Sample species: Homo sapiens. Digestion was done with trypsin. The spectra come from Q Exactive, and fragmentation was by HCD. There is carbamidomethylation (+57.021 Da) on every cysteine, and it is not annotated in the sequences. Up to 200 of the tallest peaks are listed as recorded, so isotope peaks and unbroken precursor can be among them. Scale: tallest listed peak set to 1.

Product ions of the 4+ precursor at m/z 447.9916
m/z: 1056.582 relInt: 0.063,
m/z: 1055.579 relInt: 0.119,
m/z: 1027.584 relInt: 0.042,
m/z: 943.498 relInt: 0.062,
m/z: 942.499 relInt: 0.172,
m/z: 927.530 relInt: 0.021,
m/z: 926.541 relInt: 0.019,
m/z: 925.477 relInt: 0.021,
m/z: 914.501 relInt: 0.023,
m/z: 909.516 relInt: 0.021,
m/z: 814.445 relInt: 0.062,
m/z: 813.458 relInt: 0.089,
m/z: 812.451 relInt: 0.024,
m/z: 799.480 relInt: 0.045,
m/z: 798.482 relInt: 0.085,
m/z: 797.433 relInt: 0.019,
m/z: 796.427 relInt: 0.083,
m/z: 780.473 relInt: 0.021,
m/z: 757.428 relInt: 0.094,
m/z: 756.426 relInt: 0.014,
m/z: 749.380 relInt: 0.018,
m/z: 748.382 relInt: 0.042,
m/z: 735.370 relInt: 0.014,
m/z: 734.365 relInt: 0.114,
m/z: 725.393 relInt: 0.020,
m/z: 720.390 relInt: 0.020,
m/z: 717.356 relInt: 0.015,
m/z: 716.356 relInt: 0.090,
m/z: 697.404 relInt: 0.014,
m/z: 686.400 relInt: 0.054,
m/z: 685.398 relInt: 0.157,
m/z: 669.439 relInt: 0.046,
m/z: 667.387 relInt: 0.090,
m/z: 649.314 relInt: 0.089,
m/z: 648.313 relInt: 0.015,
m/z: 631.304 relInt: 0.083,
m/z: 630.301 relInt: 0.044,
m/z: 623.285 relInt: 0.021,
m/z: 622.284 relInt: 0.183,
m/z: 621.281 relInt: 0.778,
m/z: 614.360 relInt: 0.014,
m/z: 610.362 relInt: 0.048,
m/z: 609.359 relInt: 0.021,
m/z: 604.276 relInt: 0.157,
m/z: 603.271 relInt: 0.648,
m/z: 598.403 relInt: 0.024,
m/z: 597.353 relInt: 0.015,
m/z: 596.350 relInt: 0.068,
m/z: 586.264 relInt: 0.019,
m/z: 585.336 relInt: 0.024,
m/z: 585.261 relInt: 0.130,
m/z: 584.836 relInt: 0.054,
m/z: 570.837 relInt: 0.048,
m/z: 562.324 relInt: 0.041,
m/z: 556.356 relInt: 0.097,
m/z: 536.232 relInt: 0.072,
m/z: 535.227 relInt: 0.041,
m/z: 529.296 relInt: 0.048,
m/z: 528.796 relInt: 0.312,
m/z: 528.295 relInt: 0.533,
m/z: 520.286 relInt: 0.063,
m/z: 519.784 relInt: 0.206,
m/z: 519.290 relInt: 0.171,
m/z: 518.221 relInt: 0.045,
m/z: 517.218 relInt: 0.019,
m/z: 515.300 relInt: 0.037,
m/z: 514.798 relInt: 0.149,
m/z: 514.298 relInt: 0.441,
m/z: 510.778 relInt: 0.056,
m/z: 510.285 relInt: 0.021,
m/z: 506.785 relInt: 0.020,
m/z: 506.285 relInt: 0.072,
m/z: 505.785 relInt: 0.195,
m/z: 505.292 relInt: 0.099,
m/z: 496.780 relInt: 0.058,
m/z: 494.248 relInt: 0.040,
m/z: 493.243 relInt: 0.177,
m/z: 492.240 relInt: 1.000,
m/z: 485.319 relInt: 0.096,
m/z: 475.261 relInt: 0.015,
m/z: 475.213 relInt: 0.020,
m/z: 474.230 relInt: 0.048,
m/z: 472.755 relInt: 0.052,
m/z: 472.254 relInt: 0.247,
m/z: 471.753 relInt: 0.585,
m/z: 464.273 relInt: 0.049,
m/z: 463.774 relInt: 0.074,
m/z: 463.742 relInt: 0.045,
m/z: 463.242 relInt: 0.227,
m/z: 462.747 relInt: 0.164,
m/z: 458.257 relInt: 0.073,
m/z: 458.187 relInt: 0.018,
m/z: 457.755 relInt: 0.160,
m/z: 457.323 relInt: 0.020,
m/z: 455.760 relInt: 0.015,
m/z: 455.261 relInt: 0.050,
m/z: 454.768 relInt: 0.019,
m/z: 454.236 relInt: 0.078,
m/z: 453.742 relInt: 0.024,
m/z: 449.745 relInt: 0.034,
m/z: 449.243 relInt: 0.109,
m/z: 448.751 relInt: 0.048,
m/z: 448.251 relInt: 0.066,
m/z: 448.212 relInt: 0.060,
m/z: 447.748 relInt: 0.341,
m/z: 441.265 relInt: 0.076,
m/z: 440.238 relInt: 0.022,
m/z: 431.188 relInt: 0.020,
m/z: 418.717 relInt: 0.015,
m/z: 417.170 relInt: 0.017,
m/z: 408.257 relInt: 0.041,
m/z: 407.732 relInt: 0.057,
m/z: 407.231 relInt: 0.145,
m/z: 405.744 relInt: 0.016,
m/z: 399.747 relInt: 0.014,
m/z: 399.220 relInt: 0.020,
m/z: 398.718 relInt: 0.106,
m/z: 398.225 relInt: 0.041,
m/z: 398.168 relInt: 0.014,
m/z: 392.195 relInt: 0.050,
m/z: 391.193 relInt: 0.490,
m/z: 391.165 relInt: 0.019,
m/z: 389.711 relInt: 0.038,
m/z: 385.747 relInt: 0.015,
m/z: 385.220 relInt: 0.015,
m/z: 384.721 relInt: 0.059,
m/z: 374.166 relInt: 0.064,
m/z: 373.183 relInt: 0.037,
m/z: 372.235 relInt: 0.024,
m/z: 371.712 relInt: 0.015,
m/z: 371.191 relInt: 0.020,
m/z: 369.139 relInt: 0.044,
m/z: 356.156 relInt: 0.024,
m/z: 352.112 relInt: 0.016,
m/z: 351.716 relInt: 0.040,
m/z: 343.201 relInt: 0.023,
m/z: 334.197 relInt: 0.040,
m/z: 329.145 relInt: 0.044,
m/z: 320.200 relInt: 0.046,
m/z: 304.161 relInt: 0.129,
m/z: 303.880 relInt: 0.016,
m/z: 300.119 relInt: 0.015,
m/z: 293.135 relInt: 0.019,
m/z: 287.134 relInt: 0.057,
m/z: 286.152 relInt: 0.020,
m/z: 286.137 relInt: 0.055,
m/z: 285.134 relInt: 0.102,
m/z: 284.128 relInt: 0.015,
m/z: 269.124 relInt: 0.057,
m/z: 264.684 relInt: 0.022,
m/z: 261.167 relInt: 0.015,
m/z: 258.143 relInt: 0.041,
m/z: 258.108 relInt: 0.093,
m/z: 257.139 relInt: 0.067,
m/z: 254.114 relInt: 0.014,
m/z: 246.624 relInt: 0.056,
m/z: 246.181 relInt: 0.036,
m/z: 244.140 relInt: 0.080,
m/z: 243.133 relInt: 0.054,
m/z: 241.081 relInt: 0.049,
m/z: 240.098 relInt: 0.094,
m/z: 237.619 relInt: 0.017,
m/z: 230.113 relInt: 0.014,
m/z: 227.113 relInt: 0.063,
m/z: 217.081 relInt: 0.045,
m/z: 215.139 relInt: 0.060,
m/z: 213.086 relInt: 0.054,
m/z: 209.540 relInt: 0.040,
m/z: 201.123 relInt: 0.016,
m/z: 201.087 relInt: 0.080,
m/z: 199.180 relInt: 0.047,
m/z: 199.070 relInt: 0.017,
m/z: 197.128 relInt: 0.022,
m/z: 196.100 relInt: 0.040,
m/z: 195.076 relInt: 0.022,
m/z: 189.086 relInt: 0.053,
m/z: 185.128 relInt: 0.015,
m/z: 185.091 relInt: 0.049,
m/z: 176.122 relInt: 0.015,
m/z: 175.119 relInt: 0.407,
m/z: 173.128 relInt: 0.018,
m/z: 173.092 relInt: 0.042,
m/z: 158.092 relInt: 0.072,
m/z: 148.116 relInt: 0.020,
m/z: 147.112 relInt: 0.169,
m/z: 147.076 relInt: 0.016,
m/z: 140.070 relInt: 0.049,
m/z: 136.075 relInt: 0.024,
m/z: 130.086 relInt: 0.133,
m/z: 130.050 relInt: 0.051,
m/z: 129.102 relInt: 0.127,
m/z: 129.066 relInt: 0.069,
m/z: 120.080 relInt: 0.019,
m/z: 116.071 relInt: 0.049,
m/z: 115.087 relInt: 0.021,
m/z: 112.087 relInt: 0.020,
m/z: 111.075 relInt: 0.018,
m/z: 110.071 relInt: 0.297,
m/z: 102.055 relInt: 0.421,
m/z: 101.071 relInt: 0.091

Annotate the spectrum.
175.119 → y1
304.161 → y2
391.193 → y3
196.100 → y3++
492.240 → y4
246.624 → y4++
621.281 → y5
734.365 → y6
244.140 → b2
372.235 → b3
485.319 → b4
556.356 → b5
685.398 → b6
343.201 → b6++
813.458 → b7
407.231 → b7++
942.499 → b8
471.753 → b8++
1055.579 → b9
528.295 → b9++
584.836 → b10++
158.092 → y1-NH3
286.152 → y2-H2O
287.134 → y2-NH3
373.183 → y3-H2O
374.166 → y3-NH3
474.230 → y4-H2O
475.213 → y4-NH3
237.619 → y4-H2O++
603.271 → y5-H2O
716.356 → y6-H2O
227.113 → b2-NH3
667.387 → b6-H2O
334.197 → b6-H2O++
796.427 → b7-NH3
398.225 → b7-H2O++
398.718 → b7-NH3++
925.477 → b8-NH3
462.747 → b8-H2O++
463.242 → b8-NH3++
519.290 → b9-H2O++
519.784 → b9-NH3++
457.323 → a4
914.501 → a8
1027.584 → a9
173.092 → internal-AE-CO
185.128 → internal-LA
189.086 → internal-TS
199.070 → internal-SE-H2O
201.087 → internal-AE
215.139 → internal-EL-CO
217.081 → internal-SE
230.113 → internal-EQ-CO
240.098 → internal-EQ-H2O
243.133 → internal-EL
258.108 → internal-EQ
329.145 → internal-AEQ
371.191 → internal-QEL
458.187 → internal-AEQE
101.071 → imm Q
102.055 → imm E
112.087 → imm R-NH3
176.122 → y1 13C
392.195 → y3 13C
399.220 → b7-NH3++ 13C
407.732 → b7++ 13C
463.742 → b8-NH3++ 13C
472.254 → b8++ 13C
472.755 → b8++ 13C2
493.243 → y4 13C
494.248 → y4 13C2
520.286 → b9-NH3++ 13C
528.796 → b9++ 13C
529.296 → b9++ 13C2
585.336 → b10++ 13C
604.276 → y5-H2O 13C
622.284 → y5 13C
623.285 → y5 13C2
686.400 → b6 13C
717.356 → y6-H2O 13C
735.370 → y6 13C
797.433 → b7-NH3 13C
943.498 → b8 13C
1056.582 → b9 13C

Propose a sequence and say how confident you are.
SRKLAEQELIETSER - 0.99

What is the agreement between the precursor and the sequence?
By calculation the m/z is 447.9917, which means an error of -0.2 ppm.

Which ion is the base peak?
What appears at m/z 492.240 is y4, namely the last 4 residues (TSER), charge 1+.

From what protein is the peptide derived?
Myosin-6 (MYH6, P13533), residues 1700 to 1714 (other genes whose proteins hold it: 1).